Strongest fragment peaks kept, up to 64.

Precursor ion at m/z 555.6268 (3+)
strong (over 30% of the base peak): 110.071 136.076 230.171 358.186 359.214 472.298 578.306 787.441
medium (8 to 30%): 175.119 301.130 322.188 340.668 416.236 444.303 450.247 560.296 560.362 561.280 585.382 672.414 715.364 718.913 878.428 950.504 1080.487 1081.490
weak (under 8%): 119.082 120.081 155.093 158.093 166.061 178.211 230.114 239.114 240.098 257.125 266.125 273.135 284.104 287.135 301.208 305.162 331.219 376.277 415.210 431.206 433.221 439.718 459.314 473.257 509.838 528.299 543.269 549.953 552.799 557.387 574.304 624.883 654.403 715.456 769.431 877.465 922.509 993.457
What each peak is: 175.12 y1 +R | 322.19 y2 +F | 450.25 y3 +Q | 578.31 y4 +Q | 715.36 y5 +H | 358.19 y5++ | 878.43 y6 +Y | 439.72 y6++ | 993.46 y7 +D | 1080.49 y8 +S | 359.21 b1 +[TMT6plex]-E | 472.30 b2 +I | 585.38 b3 +I | 672.41 b4 +S | 787.44 b5 +D | 950.50 b6 +Y | 158.09 y1-NH3 | 305.16 y2-NH3 | 433.22 y3-NH3 | 560.30 y4-H2O | 561.28 y4-NH3 | 431.21 y6-NH3++ | 654.40 b4-H2O | 769.43 b5-H2O | 331.22 a1 | 444.30 a2 | 557.39 a3 | 922.51 a6 | 549.95 parent-NH3+++ | 257.13 int. QQ | 266.13 int. HQ | 273.14 int. YH-CO | 301.13 int. YH | 110.07 imm(H) | 120.08 imm(F) | 136.08 imm(Y) | 230.17 intact tag | 1081.49 y8 isotope
Shortlist: {"[TMT6plex]-EIISDYHQQFR": "99%"}
PTMs: a TMT 6/10/11-plex tag on the N-terminus
Elemental formula: C72[13C]4H114N19[15N]O22
Backbone bonds with an ion: 10 of 10
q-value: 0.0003

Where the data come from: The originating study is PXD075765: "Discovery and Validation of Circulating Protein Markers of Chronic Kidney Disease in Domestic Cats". This one is from Felis catus. Digest: trypsin. The mass spectrometer used for acquisition was Orbitrap Fusion Lumos.